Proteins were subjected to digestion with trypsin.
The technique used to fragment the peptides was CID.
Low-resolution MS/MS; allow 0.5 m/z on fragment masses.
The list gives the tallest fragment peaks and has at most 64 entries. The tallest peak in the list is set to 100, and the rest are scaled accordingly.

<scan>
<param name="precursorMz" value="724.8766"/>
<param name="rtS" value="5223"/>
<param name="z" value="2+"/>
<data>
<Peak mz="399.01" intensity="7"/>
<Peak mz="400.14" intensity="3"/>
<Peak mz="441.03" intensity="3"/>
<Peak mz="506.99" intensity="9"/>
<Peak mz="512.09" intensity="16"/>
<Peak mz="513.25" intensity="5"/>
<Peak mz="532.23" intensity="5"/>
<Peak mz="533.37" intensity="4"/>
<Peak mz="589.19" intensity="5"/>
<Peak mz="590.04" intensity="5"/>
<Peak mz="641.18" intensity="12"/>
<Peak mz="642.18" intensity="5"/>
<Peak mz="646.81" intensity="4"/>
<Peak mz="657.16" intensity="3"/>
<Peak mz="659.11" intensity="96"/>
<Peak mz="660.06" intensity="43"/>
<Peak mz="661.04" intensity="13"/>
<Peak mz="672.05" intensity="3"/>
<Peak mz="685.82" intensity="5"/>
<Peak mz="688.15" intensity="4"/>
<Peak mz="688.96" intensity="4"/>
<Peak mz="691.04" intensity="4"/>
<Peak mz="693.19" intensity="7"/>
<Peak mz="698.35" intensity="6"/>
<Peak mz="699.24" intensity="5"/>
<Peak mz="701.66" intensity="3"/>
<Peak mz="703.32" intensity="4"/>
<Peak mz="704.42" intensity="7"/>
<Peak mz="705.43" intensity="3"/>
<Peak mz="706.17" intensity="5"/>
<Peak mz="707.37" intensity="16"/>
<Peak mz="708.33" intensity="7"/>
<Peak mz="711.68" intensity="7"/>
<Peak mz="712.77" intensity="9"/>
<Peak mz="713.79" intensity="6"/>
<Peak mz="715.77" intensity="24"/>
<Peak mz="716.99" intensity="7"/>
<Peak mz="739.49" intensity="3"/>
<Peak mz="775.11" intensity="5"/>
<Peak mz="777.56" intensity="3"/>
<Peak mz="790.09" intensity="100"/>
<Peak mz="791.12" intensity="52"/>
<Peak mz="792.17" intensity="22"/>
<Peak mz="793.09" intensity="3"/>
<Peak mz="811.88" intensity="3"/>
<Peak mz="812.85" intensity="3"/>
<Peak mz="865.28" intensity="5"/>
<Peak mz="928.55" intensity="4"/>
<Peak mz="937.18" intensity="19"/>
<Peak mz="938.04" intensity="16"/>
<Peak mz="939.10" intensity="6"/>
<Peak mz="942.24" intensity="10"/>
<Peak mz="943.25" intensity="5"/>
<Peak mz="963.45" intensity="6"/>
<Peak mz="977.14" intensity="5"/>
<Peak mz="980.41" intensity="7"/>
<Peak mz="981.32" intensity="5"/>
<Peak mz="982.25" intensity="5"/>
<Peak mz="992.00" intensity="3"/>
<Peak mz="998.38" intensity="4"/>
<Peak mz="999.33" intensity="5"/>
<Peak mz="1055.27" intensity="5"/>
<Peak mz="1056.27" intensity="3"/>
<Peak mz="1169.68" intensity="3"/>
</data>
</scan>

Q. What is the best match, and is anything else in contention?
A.
1) VLDALFPSVLGGTC[+57.0215] (0.98)

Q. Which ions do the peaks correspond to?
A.
399.01 → b4
506.99 → y5
512.09 → b5
513.25 → b5 M+1
641.18 → b6-H2O
642.18 → b6-H2O M+1
659.11 → b6
660.06 → b6 M+1
693.19 → y7
715.77 → prec-H2O++
790.09 → y8
791.12 → y8 M+1
937.18 → y9
942.24 → b9
943.25 → b9 M+1

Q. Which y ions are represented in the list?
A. y5, y7, y8 and y9.

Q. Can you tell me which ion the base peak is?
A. m/z 790.09 represents y8, namely the last 8 residues (PSVLGGTC), charge 1+.

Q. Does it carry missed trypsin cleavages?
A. Missed cleavages: none.